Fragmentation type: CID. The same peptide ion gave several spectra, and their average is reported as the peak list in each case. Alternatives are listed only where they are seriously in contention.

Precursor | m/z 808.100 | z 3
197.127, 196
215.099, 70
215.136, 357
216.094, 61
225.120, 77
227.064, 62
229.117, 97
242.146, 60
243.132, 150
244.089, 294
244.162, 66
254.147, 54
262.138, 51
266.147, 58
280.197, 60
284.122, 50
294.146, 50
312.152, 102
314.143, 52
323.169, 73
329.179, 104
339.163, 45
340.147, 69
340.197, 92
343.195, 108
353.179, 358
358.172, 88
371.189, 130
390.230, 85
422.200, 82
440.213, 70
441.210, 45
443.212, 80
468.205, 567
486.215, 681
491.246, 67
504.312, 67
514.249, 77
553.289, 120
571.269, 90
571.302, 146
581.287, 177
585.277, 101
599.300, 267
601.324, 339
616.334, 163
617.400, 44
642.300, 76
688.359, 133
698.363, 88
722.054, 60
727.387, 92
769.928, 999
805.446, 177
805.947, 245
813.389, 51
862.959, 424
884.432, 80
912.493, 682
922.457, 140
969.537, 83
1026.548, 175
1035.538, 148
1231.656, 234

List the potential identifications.
EIQDIVDAPPLPVLSFSPNKDK
ID confidence: near certain

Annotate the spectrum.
{"197.127": "int. PV", "215.099": "int. VD", "215.136": "a(2)", "216.094": "int. QD-28", "225.120": "b(2)-18", "229.117": "int. DI", "242.146": "int. IQ", "243.132": "b(2)", "244.089": "int. QD", "262.138": "y(2)", "266.147": "int. APP", "284.122": "int. DAP", "340.197": "int. PNK", "343.195": "a(3)", "353.179": "b(3)-18", "358.172": "int. NKD", "371.189": "b(3)", "390.230": "y(3)", "443.212": "int. DIVD", "468.205": "b(4)-18", "486.215": "b(4)", "504.312": "int. PPLPV", "571.302": "a(5)", "581.287": "b(5)-18", "599.300": "b(5)", "601.324": "y(5)", "616.334": "y(11)(2+)", "617.400": "int. PPLPVL", "688.359": "y(6)", "698.363": "b(6)", "727.387": "y(20)(3+)", "769.928": "y(14)(2+)", "805.446": "y(15)(2+)", "805.947": "y(15)(2+) M+1", "813.389": "b(7)", "862.959": "y(16)(2+)", "884.432": "b(8)", "912.493": "y(17)(2+)", "922.457": "y(8)", "1026.548": "y(19)(2+)", "1035.538": "y(9)", "1231.656": "y(11)"}